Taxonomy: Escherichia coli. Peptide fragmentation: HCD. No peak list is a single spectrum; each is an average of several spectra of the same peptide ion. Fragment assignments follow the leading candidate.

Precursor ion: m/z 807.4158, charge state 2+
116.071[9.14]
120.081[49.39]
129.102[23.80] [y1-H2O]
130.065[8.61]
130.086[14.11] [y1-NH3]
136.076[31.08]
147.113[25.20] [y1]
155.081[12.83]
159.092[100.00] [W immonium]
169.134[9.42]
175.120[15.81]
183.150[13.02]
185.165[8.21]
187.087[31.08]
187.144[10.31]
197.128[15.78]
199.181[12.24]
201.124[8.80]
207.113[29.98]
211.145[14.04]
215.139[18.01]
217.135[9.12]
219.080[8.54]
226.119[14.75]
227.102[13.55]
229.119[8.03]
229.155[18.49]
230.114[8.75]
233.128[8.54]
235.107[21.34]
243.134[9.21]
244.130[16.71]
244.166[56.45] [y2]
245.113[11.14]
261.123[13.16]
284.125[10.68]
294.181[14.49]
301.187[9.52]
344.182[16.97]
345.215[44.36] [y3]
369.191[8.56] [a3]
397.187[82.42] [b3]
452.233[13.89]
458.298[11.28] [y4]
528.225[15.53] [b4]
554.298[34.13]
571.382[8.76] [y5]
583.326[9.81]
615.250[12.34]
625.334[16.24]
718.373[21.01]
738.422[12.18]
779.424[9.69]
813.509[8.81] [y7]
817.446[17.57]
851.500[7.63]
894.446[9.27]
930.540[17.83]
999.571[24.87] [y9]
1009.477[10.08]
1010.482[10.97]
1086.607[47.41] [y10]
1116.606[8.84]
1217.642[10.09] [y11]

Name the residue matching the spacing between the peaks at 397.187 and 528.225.
The gap equals 131.038 and corresponds to methionine (M), which has a residue mass of 131.040.

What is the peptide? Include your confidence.
Q(-17.03)VWMSGEELILTPK
Match confidence: confident, 99%
Runners-up: none

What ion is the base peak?
m/z 159.092: W immonium, the immonium ion of tryptophan.

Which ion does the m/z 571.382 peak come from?
The signal at m/z 571.382 is annotated y5: the last 5 residues (ILTPK), charge 1+.

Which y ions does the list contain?
y1, y2, y3, y4, y5, y7, y9, y10 and y11.

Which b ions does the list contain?
b3 and b4.